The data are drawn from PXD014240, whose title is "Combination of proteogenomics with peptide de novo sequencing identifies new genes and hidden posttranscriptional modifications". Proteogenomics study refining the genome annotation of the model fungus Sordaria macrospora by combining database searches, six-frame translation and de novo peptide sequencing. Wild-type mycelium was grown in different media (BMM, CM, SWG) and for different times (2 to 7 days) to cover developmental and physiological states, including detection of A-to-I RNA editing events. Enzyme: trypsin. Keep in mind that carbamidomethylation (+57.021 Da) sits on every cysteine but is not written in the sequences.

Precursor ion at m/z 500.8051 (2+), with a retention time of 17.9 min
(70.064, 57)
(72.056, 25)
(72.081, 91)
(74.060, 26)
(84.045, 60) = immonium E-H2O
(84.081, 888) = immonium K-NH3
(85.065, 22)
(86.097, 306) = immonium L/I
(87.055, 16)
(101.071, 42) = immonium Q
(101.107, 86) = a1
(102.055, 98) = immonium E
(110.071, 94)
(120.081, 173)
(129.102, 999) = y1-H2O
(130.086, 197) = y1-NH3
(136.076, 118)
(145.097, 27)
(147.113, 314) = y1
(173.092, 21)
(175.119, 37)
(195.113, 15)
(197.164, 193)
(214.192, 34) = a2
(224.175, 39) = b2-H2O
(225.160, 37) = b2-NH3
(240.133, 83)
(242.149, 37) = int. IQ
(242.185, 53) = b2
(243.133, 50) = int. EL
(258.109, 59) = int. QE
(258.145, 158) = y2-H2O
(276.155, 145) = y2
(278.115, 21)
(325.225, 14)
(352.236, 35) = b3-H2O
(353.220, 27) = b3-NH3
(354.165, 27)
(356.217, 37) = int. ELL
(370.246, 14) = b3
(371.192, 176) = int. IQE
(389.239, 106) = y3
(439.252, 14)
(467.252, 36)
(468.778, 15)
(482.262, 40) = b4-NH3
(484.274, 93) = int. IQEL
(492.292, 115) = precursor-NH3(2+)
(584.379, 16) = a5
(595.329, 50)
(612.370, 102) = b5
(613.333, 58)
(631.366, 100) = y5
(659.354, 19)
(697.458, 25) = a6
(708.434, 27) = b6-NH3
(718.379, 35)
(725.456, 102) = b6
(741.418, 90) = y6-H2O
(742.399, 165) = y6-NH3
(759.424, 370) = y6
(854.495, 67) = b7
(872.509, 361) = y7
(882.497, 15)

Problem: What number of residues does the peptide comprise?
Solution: Residue count: 8.

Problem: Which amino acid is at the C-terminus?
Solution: K, that is, lysine.

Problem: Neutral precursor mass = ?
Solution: 999.596 Da = 2 × (m/z − 1.00728).

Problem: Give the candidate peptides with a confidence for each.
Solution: KIQELLEK
Est. probability: 99%

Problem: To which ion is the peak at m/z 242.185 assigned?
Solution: The peak at m/z 242.185 is assigned to b2, which represents the first 2 residues (KI), charge 1+.

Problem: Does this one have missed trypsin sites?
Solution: Missed sites: 1, after K1.

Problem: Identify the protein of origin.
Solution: Glycoside hydrolase family 79 protein (SMACR_00213, A0A8S9A5L5), residues 207 to 214.

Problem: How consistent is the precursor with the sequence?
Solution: Theory gives m/z 500.8055; the error is then -0.8 ppm.